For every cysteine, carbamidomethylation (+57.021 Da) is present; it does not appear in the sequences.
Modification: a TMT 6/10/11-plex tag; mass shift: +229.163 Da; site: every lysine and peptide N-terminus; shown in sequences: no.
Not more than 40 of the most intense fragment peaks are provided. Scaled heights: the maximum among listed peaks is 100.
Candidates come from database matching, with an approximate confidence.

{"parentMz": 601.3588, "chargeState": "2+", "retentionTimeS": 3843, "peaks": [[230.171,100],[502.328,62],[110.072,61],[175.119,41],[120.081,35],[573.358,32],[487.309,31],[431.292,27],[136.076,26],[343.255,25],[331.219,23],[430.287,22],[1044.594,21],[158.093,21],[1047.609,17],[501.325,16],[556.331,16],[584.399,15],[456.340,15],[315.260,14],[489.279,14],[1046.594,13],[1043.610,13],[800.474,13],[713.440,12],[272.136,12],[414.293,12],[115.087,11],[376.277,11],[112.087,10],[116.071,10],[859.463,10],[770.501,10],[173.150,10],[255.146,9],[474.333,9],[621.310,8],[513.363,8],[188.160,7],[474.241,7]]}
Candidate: LLQESLGGR
Reliability: firm
Competing matches: none
Mods: only the fixed ones; Elemental formula: C49[13C]4H93N14[15N]O16; Precursor error: +0.1 ppm; Share of listed intensity explained: 36%; Backbone bonds with an ion: 6 of 8; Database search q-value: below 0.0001; Species: Drosophila melanogaster; Measured neutral mass: 1200.703 Da
Annotation: 112.09 imm(R-17) | 158.09 y1-17 | 175.12 y1 | 230.17 cleaved tag | 272.14 y3-17 | 315.26 a1 | 343.26 b1 | 456.34 b2 | 489.28 y5 | 584.40 b3 | 713.44 b4 | 800.47 b5 | 859.46 y8

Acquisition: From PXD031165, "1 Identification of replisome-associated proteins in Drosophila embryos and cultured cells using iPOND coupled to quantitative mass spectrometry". The origin of the sample is Drosophila melanogaster. Sample conditions: extract: iPOND streptavidin pull-down of EdU-labelled nascent chromatin; multiplexed conditions: EdU pulse and thymidine chase replicates. Enzyme: trypsin. Spectra were acquired by HCD fragmentation.